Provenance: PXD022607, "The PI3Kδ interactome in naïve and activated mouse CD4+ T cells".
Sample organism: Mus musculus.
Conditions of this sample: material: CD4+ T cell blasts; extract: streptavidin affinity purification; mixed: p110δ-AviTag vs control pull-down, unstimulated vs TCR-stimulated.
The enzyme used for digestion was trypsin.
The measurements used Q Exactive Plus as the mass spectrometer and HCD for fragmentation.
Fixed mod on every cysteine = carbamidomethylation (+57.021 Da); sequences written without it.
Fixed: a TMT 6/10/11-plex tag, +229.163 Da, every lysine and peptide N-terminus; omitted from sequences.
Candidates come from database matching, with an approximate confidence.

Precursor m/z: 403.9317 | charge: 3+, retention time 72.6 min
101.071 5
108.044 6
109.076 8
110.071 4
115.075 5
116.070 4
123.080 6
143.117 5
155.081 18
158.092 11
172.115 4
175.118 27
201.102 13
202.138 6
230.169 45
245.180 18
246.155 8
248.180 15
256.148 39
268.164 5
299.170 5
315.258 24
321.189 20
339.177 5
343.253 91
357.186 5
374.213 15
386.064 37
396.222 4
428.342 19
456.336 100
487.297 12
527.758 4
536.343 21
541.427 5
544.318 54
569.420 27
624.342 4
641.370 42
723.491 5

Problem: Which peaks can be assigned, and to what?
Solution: 175.118 [y1 +R], 246.155 [y2 +A], 374.213 [y3 +Q], 487.297 [y4 +L], 544.318 [y5 +G], 641.370 [y6 +P], 321.189 [y6^2+], 343.253 [b1 +L], 456.336 [b2 +I], 569.420 [b3 +L], 723.491 [b5 +PG], 158.092 [y1-NH3], 357.186 [y3-NH3], 624.342 [y6-NH3], 315.258 [a1], 428.342 [a2], 541.427 [a3], 155.081 [PG internal], 268.164 [LPG internal], 299.170 [GLQ internal], 396.222 [PGLQ internal], 101.071 [immonium Q], 230.169 [intact tag]

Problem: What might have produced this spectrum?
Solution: LILPGLQAR [almost certain]

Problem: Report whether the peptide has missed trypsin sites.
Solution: Missed cleavages: none.